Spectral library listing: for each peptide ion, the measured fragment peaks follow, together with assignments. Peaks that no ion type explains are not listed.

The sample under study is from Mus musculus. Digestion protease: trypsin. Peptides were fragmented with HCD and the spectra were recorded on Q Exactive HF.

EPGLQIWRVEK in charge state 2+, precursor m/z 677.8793
101.072 10 = Q immonium
102.055 11 = a1+
129.102 31 = y1-H2O+
130.086 29 = y1-NH3+
143.118 38 = GL-CO internal
147.113 47 = y1+
171.113 10 = GL internal
199.108 9 = a2+
209.092 14 = b2-H2O+
258.144 12 = y2-H2O+
276.155 11 = y2+
379.199 21 = b4-H2O+
396.226 12 = PGLQ internal
507.257 27 = b5-H2O+
531.328 15 = y4+
613.358 30 = y10++
668.874 100 = p-H2O++
717.406 48 = y5+
830.489 52 = y6+
941.528 15 = y7-NH3+
958.550 44 = y7+
962.527 8 = b8-H2O+
1128.664 14 = y9+
1190.638 13 = b10-H2O+
Estimated probability: 99%

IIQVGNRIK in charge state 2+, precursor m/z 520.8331
101.071 49 = Q immonium
129.102 65 = y1-H2O+
130.086 34 = y1-NH3+
147.113 54 = y1+
199.180 100 = a2+
227.176 31 = b2+
355.235 24 = b3+
399.237 53 = y7-NH3++
407.749 21 = y7++
464.291 26 = y8++
587.364 68 = y5+
686.429 87 = y6+
797.465 32 = y7-NH3+
Estimated probability: 99%

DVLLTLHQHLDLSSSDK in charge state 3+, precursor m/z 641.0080
110.072 33 = H immonium
129.102 35 = y1-H2O+
130.086 22 = y1-NH3+
147.113 38 = y1+
187.108 100 = a2+
187.144 20 = LT-CO internal
201.123 35 = LS internal
215.103 61 = b2+
215.140 85 = LT internal
328.186 24 = b3+
633.812 38 = y11++
636.319 14 = y6+
690.357 25 = y12++
740.875 36 = y13++
751.344 16 = y7+
797.415 36 = y14++
853.958 32 = y15++
1001.490 20 = y9+
Estimated probability: 99%

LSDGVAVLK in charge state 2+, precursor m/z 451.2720
129.102 10 = y1-H2O+
130.086 5 = y1-NH3+
147.113 16 = y1+
171.113 5 = VA internal
173.129 57 = a2+
183.113 4 = b2-H2O+
201.123 30 = b2+
203.066 3 = SD internal
228.134 6 = GVA internal
242.187 5 = y2-H2O+
260.087 3 = SDG internal
260.197 24 = y2+
272.124 10 = DGV internal
298.140 3 = b3-H2O+
327.202 7 = GVAV internal
343.162 21 = DGVA internal
359.156 3 = SDGV internal
359.265 14 = y3+
430.302 23 = y4+
529.371 5 = y5+
586.393 32 = y6+
642.347 5 = b7+
701.421 62 = y7+
770.438 8 = y8-H2O+
788.452 100 = y8+
Estimated probability: 99%